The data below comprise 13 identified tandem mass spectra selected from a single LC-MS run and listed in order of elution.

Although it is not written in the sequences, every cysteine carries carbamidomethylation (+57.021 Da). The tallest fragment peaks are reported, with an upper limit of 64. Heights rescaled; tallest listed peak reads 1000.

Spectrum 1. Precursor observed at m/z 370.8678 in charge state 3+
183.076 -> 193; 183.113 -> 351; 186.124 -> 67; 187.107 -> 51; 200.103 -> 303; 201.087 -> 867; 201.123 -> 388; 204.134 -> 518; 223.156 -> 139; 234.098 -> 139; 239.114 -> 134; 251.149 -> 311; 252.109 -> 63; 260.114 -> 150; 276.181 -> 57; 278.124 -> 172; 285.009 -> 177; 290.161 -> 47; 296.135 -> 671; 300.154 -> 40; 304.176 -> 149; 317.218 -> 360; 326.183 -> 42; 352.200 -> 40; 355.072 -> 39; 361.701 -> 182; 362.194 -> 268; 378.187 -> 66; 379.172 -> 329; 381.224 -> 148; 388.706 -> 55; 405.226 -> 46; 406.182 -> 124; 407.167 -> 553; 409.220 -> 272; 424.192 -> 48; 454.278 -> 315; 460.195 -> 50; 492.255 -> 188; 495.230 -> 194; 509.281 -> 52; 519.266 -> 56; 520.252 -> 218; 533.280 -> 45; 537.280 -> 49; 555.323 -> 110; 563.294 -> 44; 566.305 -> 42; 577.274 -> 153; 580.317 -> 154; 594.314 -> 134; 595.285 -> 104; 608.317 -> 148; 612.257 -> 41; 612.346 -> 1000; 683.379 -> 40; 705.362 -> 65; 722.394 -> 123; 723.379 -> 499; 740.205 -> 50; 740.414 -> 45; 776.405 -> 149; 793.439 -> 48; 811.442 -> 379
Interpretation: AEVAQGTHLGK
Probability correct: 0.99
Assignments: 204.13 -> y2, 317.22 -> y3, 454.28 -> y4, 555.32 -> y5, 612.35 -> y6, 811.44 -> y8, 304.18 -> y9+++, 201.09 -> b2, 300.15 -> b3, 186.12 -> y2-H2O, 187.11 -> y2-NH3, 722.39 -> y7-H2O, 723.38 -> y7-NH3, 361.70 -> y7-H2O++, 362.19 -> y7-NH3++, 183.08 -> b2-H2O, 200.10 -> int. AQ, 223.16 -> int. HL-CO, 239.11 -> int. TH, 251.15 -> int. HL, 278.12 -> int. GTH-H2O, 296.14 -> int. GTH, 352.20 -> int. THL, 409.22 -> int. GTHL, 424.19 -> int. QGTH

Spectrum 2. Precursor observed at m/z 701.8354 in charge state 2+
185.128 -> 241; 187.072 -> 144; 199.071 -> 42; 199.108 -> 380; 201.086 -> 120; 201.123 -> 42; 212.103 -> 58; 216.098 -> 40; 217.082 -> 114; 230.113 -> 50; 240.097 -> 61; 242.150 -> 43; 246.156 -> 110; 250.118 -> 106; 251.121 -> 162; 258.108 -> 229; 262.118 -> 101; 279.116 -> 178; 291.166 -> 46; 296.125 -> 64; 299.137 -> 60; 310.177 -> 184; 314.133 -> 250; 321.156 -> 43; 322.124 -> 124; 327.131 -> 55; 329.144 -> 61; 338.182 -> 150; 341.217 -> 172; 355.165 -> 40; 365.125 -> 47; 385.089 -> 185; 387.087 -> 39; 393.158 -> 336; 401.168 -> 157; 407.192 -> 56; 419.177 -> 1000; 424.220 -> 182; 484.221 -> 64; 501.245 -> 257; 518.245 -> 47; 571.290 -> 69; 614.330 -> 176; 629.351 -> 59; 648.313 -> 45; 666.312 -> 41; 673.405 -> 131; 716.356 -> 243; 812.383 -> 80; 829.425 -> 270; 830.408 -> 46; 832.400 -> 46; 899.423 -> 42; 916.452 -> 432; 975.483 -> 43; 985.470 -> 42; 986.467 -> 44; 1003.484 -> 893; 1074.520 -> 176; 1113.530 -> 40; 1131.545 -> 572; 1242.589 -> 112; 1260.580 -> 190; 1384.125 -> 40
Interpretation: AAEGASSQSLYYR
Probability correct: 0.99
Assignments: 338.18 -> y2, 501.25 -> y3, 614.33 -> y4, 829.43 -> y6, 916.45 -> y7, 1003.48 -> y8, 1074.52 -> y9, 1131.55 -> y10, 1260.58 -> y11, 666.31 -> y12++, 329.14 -> b4, 321.16 -> y2-NH3, 484.22 -> y3-NH3, 899.42 -> y7-NH3, 985.47 -> y8-H2O, 1113.53 -> y10-H2O, 216.10 -> int. GAS, 240.10 -> int. AEG-H2O, 258.11 -> int. AEG, 986.47 -> y8-H2O 13C

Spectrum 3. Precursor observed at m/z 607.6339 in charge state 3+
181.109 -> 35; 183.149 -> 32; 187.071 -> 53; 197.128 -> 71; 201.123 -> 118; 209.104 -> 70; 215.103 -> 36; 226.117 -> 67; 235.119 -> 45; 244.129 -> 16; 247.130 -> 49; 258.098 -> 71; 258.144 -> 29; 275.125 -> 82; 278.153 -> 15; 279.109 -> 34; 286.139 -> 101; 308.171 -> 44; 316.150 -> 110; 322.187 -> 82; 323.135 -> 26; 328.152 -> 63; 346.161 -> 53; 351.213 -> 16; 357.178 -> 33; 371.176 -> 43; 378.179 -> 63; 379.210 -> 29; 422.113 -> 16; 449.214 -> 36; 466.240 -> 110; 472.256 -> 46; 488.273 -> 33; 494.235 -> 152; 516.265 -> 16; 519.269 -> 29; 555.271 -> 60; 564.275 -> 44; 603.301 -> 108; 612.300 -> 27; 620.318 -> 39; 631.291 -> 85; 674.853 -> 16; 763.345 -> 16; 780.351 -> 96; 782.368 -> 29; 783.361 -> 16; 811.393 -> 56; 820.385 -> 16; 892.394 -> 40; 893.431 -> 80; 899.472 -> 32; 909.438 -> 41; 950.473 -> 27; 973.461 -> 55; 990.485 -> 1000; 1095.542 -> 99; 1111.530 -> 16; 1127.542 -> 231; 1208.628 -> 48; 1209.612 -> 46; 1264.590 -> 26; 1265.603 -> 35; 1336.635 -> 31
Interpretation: TVDAVAHHPLCTCIAR
Probability correct: 0.99
Assignments: 519.27 -> y4, 620.32 -> y5, 780.35 -> y6, 893.43 -> y7, 990.49 -> y8, 1127.54 -> y9, 564.28 -> y9++, 201.12 -> b2, 316.15 -> b3, 973.46 -> y8-NH3, 555.27 -> y9-H2O++, 181.11 -> int. AH-CO, 187.07 -> int. DA, 209.10 -> int. AH, 215.10 -> int. VD, 235.12 -> int. HP, 247.13 -> int. HH-CO, 275.13 -> int. HH, 286.14 -> int. VDA, 308.17 -> int. VAH, 346.16 -> int. AHH, 357.18 -> int. DAVA, 371.18 -> int. PLC, 379.21 -> int. AVAH, 422.11 -> int. CTC
Probably mixed in: GDDKPVISVQYRGEEK, charge 3, m/z 607.31; its peaks: 612.30 -> b6, 909.44 -> y7, 1095.54 -> y9, 1208.63 -> y10

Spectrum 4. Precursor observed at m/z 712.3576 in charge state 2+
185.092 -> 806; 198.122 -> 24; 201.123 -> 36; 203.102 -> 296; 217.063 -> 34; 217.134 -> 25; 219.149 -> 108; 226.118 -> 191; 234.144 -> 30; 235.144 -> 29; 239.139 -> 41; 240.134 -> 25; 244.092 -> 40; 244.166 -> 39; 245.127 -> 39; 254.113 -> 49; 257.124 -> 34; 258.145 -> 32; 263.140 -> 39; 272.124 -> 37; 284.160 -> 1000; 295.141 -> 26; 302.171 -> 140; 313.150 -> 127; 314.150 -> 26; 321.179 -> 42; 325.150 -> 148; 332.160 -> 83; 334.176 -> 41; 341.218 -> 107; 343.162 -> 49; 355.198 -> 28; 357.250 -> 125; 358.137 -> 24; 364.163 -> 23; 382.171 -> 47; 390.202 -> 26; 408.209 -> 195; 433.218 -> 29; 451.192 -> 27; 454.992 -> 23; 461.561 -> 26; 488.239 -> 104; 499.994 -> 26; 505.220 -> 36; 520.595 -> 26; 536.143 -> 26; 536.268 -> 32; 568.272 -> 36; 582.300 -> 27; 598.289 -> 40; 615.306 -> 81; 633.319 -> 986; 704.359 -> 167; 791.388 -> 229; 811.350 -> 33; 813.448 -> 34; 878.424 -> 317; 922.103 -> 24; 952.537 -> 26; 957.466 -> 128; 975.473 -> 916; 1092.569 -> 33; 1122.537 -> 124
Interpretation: TTVFPSSAPQSSSK
Probability correct: 0.99
Assignments: 234.14 -> y2, 321.18 -> y3, 408.21 -> y4, 536.27 -> y5, 704.36 -> y7, 878.42 -> y9, 975.47 -> y10, 488.24 -> y10++, 1122.54 -> y11, 203.10 -> b2, 302.17 -> b3, 633.32 -> b6, 791.39 -> b8, 390.20 -> y4-H2O, 957.47 -> y10-H2O, 185.09 -> b2-H2O, 284.16 -> b3-H2O, 615.31 -> b6-H2O, 198.12 -> int. PQ-CO, 201.12 -> int. TV, 217.13 -> int. FP-CO, 226.12 -> int. PQ, 245.13 -> int. FP, 254.11 -> int. PSS-H2O, 272.12 -> int. PSS, 295.14 -> int. PQS-H2O, 313.15 -> int. PQS, 314.15 -> int. FPS-H2O, 332.16 -> int. FPS, 343.16 -> int. PSSA, 568.27 -> int. PSSAPQ

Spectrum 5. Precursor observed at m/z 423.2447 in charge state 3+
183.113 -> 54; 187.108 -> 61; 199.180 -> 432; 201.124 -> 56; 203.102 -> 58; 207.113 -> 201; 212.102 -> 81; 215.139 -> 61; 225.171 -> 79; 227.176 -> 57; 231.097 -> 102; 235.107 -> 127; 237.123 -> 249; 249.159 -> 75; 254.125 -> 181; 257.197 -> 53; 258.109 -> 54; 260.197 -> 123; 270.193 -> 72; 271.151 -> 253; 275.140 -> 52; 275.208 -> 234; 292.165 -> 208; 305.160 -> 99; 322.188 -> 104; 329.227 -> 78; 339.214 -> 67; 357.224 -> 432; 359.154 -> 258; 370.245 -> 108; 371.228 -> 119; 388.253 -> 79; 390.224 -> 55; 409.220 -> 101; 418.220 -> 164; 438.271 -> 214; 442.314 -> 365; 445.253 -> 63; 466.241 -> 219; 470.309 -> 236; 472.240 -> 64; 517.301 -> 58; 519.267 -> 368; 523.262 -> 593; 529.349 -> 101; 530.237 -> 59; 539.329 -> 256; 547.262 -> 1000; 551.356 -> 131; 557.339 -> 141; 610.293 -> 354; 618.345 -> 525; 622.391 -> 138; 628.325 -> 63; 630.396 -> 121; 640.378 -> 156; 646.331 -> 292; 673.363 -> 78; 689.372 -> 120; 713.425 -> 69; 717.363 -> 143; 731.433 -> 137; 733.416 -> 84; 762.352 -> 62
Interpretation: NRFEVALYKK
Probability correct: 0.99
Assignments: 275.21 -> y2, 438.27 -> y3, 551.36 -> y4, 622.39 -> y5, 271.15 -> b2, 418.22 -> b3, 547.26 -> b4, 646.33 -> b5, 717.36 -> b6, 257.20 -> y2-H2O, 254.13 -> b2-NH3, 530.24 -> b4-NH3, 628.33 -> b5-H2O, 390.22 -> a3, 519.27 -> a4, 689.37 -> a6
Probably mixed in: IITEQLK, charge 2, m/z 422.76; its peaks: 227.18 -> b2, 260.20 -> y2, 388.25 -> y3, 517.30 -> y4, 618.35 -> y5, 731.43 -> y6

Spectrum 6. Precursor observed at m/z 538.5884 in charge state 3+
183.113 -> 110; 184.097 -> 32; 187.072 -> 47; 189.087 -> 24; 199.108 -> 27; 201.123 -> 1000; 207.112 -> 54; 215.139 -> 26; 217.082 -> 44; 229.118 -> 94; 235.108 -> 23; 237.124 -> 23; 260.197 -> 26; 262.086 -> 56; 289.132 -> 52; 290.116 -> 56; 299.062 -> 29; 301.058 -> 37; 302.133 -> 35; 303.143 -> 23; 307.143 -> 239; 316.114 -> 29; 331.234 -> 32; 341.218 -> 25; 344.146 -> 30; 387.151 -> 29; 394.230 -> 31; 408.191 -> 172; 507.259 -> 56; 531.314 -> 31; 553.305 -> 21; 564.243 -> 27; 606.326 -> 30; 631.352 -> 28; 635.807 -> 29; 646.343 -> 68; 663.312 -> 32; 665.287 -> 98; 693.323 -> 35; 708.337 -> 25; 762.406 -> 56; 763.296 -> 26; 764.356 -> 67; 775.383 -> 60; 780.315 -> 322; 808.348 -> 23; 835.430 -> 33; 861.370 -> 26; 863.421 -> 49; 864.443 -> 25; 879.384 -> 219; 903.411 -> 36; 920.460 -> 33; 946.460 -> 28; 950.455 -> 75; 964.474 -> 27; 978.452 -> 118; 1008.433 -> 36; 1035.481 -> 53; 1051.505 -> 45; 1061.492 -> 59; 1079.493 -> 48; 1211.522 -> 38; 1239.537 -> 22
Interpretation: DLDTYREDVVTCK
Probability correct: 0.99
Assignments: 307.14 -> y2, 408.19 -> y3, 507.26 -> y4, 606.33 -> y5, 635.81 -> y10++, 693.32 -> y11++, 229.12 -> b2, 344.15 -> b3, 764.36 -> b6, 1008.43 -> b8, 289.13 -> y2-H2O, 290.12 -> y2-NH3, 201.12 -> a2, 189.09 -> int. DT-CO, 217.08 -> int. DT, 262.09 -> int. TC, 564.24 -> int. YRED

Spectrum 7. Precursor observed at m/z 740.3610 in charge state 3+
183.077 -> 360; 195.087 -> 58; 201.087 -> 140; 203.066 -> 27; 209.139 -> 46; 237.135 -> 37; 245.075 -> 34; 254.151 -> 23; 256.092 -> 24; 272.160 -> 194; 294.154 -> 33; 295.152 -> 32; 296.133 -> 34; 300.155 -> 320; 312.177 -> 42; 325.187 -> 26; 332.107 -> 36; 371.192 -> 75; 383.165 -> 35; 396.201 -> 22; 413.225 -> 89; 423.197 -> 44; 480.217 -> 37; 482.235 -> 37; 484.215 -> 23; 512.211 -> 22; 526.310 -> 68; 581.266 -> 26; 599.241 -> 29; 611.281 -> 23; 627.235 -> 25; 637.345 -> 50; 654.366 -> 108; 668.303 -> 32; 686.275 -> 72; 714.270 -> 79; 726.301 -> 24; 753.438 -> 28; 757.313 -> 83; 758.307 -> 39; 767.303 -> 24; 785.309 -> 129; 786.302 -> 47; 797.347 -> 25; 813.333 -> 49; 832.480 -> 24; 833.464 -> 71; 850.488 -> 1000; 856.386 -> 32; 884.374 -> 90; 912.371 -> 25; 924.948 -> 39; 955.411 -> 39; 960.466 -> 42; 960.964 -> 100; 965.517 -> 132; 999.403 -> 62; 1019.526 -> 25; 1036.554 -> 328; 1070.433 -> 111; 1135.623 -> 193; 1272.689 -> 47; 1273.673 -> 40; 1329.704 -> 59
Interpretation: [Acetyl]-SAVASDESTGHVADPVQLTHR
Probability correct: 0.99
Assignments: 312.18 -> y2, 413.23 -> y3, 526.31 -> y4, 654.37 -> y5, 753.44 -> y6, 850.49 -> y7, 965.52 -> y8, 1036.55 -> y9, 1135.62 -> y10, 1272.69 -> y11, 1329.70 -> y12, 924.95 -> y17++, 960.47 -> y18++, 201.09 -> b2, 300.16 -> b3, 371.19 -> b4, 295.15 -> y2-NH3, 396.20 -> y3-NH3, 637.35 -> y5-NH3, 832.48 -> y7-H2O, 833.46 -> y7-NH3, 1019.53 -> y9-NH3, 183.08 -> b2-H2O, 272.16 -> a3, 195.09 -> int. GH, 203.07 -> int. SD, 209.14 -> int. HV-CO, 237.14 -> int. HV, 245.08 -> int. DE, 294.15 -> int. GHV, 296.13 -> int. TGH, 325.19 -> int. PVQ, 332.11 -> int. SDE, 383.17 -> int. STGH, 423.20 -> int. HVAD

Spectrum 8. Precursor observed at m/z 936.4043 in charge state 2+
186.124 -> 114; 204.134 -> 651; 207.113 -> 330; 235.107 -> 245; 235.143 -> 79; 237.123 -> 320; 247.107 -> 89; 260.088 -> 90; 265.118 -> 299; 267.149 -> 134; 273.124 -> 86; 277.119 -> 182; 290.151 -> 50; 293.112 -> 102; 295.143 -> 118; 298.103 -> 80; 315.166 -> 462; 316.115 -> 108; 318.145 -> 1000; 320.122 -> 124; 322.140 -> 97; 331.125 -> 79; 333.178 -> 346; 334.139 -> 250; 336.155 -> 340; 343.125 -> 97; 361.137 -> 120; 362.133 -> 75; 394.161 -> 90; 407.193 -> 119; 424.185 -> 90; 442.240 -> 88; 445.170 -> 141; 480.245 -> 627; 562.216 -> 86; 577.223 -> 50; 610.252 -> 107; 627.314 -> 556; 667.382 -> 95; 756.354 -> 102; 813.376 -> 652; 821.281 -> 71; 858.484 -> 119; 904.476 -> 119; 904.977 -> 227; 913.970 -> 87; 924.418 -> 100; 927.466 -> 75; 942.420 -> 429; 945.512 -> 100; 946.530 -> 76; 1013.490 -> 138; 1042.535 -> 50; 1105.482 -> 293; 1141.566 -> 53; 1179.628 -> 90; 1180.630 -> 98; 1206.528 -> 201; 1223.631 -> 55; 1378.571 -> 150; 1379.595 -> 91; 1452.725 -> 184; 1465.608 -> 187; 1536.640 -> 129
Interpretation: ATYASGDTYEGEFFEGK
Probability correct: 0.99
Assignments: 204.13 -> y2, 333.18 -> y3, 480.25 -> y4, 627.31 -> y5, 756.35 -> y6, 813.38 -> y7, 942.42 -> y8, 1105.48 -> y9, 1206.53 -> y10, 1378.57 -> y12, 1465.61 -> y13, 1536.64 -> y14, 336.16 -> b3, 407.19 -> b4, 186.12 -> y2-H2O, 315.17 -> y3-H2O, 318.15 -> b3-H2O, 207.11 -> int. YA-CO, 235.11 -> int. YA, 237.12 -> int. TY-CO, 247.11 -> int. TY-H2O, 260.09 -> int. SGD, 265.12 -> int. TY, 267.15 -> int. FF-CO, 277.12 -> int. EF, 293.11 -> int. YE, 295.14 -> int. FF, 298.10 -> int. EGE-H2O, 316.12 -> int. EGE, 322.14 -> int. YAS, 331.13 -> int. ASGD, 334.14 -> int. GEF, 361.14 -> int. SGDT, 394.16 -> int. TYE, 424.19 -> int. EFF

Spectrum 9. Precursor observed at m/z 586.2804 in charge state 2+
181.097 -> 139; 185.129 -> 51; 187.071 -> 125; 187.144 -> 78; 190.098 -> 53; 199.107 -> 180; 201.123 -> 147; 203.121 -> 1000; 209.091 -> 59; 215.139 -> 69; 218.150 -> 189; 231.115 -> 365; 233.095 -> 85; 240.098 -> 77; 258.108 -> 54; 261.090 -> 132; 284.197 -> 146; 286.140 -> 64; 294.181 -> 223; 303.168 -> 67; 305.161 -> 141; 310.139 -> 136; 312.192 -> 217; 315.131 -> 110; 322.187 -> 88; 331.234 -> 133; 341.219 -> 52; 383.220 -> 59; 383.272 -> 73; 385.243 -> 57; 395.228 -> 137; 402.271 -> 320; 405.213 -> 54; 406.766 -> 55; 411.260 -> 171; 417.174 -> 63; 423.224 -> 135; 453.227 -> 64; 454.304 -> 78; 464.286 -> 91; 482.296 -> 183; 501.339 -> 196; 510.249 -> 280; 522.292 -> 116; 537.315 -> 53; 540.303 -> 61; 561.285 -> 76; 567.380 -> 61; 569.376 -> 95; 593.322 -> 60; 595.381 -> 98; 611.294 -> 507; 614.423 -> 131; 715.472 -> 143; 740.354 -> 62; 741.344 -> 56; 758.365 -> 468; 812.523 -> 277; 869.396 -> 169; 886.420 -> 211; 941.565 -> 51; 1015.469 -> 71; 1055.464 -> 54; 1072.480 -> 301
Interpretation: VGEQFTGMFR
Probability correct: 0.99
Assignments: 322.19 -> y2, 453.23 -> y3, 510.25 -> y4, 611.29 -> y5, 758.37 -> y6, 886.42 -> y7, 1015.47 -> y8, 1072.48 -> y9, 286.14 -> b3, 305.16 -> y2-NH3, 740.35 -> y6-H2O, 741.34 -> y6-NH3, 869.40 -> y7-NH3, 1055.46 -> y9-NH3, 315.13 -> int. GEQ

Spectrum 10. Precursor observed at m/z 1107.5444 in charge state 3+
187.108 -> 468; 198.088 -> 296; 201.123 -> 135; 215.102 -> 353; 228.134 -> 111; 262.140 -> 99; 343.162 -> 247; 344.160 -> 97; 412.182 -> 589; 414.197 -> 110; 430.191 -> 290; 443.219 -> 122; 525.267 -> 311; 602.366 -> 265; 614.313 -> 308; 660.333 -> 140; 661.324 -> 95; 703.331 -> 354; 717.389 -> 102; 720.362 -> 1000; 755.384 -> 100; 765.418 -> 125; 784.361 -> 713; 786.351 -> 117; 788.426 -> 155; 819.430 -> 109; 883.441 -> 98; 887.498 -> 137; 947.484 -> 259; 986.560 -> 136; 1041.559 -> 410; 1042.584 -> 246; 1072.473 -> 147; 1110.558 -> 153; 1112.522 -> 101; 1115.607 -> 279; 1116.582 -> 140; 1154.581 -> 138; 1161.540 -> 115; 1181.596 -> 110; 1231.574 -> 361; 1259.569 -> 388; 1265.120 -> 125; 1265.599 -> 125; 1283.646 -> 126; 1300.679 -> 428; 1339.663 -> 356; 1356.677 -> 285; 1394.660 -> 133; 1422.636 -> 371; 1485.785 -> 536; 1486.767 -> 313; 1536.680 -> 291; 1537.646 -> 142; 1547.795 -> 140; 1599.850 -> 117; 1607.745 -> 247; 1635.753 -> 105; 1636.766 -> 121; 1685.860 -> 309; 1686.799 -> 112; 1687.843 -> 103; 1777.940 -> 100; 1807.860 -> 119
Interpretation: LGYTYDRENFYNVSLGQGQEVVADRALDK
Probability correct: 0.99
Assignments: 262.14 -> y2, 602.37 -> y5, 717.39 -> y6, 788.43 -> y7, 887.50 -> y8, 986.56 -> y9, 1115.61 -> y10, 1300.68 -> y12, 1485.79 -> y14, 1685.86 -> y16, 1112.52 -> b9, 1259.57 -> b10, 1422.64 -> b11, 1536.68 -> b12, 1635.75 -> b13, 1283.65 -> y12-NH3, 1231.57 -> a10, 1607.75 -> a13, 414.20 -> int. GQEV, 1636.77 -> b13 13C

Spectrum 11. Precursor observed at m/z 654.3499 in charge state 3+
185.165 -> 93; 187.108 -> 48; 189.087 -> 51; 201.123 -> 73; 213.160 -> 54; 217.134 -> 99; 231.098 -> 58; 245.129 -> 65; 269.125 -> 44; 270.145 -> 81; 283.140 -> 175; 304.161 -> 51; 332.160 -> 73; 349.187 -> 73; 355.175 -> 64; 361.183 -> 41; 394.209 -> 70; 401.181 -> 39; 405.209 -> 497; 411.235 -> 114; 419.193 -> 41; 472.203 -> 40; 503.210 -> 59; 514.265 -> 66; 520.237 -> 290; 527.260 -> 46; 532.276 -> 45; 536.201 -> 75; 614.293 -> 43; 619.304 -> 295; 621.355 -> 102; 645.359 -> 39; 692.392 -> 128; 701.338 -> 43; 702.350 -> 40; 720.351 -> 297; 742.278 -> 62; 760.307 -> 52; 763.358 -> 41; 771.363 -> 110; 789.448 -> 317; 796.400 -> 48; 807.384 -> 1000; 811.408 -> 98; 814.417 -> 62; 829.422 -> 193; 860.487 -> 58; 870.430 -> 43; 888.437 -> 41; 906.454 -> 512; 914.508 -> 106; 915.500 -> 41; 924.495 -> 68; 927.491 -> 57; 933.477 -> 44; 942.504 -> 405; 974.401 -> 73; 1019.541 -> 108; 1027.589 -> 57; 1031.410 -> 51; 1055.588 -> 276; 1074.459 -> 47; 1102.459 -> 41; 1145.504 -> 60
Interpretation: KPGQPFSSLLVSTVDTER
Probability correct: 0.99
Assignments: 304.16 -> y2, 405.21 -> y3, 520.24 -> y4, 619.30 -> y5, 720.35 -> y6, 807.38 -> y7, 906.45 -> y8, 1019.54 -> y9, 411.24 -> b4, 829.42 -> b8, 942.50 -> b9, 1055.59 -> b10, 503.21 -> y4-NH3, 888.44 -> y8-H2O, 394.21 -> b4-NH3, 811.41 -> b8-H2O, 924.50 -> b9-H2O, 914.51 -> a9, 1027.59 -> a10, 185.17 -> int. LV-CO, 187.11 -> int. VS, 189.09 -> int. ST, 201.12 -> int. SL, 213.16 -> int. LV, 217.13 -> int. PF-CO, 231.10 -> int. TE, 245.13 -> int. PF, 283.14 -> int. PGQ, 332.16 -> int. PFS, 419.19 -> int. PFSS, 527.26 -> int. PGQPF, 532.28 -> int. PFSSL, 614.29 -> int. PGQPFS, 645.36 -> int. PFSSLL

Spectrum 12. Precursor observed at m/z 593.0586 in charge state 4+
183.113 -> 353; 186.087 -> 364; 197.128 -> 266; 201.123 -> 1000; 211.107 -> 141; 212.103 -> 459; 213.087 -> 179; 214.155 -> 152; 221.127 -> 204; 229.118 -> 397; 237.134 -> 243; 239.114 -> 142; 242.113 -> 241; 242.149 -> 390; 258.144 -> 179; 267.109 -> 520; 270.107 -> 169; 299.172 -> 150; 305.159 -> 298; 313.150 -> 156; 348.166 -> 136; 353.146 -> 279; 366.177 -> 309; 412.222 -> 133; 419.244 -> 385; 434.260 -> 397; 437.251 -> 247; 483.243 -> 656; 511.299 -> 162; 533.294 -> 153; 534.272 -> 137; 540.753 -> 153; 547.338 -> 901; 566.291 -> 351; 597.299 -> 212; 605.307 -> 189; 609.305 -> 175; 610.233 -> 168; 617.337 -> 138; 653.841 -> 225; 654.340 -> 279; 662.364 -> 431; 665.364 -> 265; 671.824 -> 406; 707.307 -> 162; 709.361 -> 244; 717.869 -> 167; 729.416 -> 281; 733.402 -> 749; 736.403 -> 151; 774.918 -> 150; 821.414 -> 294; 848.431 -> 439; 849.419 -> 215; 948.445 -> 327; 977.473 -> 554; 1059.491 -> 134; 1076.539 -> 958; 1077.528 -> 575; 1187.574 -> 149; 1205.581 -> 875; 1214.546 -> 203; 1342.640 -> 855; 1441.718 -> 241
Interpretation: IGQTGTAVSLVHEVEDADIMRK
Probability correct: 0.99
Assignments: 547.34 -> y4, 662.36 -> y5, 733.40 -> y6, 848.43 -> y7, 977.47 -> y8, 1076.54 -> y9, 1205.58 -> y10, 1342.64 -> y11, 671.82 -> y11++, 1441.72 -> y12, 821.41 -> y14++, 299.17 -> b3, 1187.57 -> y10-H2O, 258.14 -> int. AVS, 348.17 -> int. VHE-H2O, 366.18 -> int. VHE, 437.25 -> int. SLVH

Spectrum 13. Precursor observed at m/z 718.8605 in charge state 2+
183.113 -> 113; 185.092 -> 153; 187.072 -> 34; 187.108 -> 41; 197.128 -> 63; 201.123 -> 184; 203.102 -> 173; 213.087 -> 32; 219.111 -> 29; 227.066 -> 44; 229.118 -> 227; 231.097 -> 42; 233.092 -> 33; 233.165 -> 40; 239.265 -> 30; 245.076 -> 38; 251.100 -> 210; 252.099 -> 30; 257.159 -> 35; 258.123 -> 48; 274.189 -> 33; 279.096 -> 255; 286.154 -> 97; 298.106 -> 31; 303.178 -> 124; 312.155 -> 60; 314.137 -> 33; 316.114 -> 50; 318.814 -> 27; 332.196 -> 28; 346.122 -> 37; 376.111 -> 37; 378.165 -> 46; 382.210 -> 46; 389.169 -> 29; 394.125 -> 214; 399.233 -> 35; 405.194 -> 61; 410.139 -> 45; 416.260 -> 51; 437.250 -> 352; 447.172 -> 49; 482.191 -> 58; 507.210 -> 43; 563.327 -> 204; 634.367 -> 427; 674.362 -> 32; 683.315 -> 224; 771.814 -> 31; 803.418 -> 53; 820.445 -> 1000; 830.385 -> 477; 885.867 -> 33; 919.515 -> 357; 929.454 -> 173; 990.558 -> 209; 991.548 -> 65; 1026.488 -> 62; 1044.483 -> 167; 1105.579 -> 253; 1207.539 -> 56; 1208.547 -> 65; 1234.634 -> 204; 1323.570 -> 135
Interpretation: TTEDAVWAFLQR
Probability correct: 0.99
Assignments: 303.18 -> y2, 416.26 -> y3, 563.33 -> y4, 634.37 -> y5, 820.45 -> y6, 919.52 -> y7, 990.56 -> y8, 1105.58 -> y9, 203.10 -> b2, 447.17 -> b4, 286.15 -> y2-NH3, 399.23 -> y3-NH3, 803.42 -> y6-NH3, 185.09 -> b2-H2O, 314.14 -> b3-H2O, 187.07 -> int. DA, 213.09 -> int. TE-H2O, 219.11 -> int. AF, 227.07 -> int. ED-H2O, 231.10 -> int. TE, 245.08 -> int. ED, 258.12 -> int. WA, 316.11 -> int. EDA, 332.20 -> int. AFL, 346.12 -> int. TED, 405.19 -> int. WAF

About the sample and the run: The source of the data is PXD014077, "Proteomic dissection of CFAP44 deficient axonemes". The sample was taken from Leishmania mexicana MHOM/GT/2001/U1103. The study asks how loss of the axonemal protein CFAP44 changes the protein composition of the Leishmania mexicana flagellar axoneme. Flagellar skeletons were purified from CFAP44 knockout promastigotes and the parental Cas9 T7 line and compared by label-free quantitative proteomics. Sample details: strain: MHOM/GT/2001/U1103 Cas9 T7; material: flagellar skeletons (axonemes) of promastigotes; genotype: parental (Cas9 T7); extract: detergent- and salt-insoluble flagellar skeleton fraction. The digestion used trypsin. Data were collected with HCD fragmentation on Q Exactive.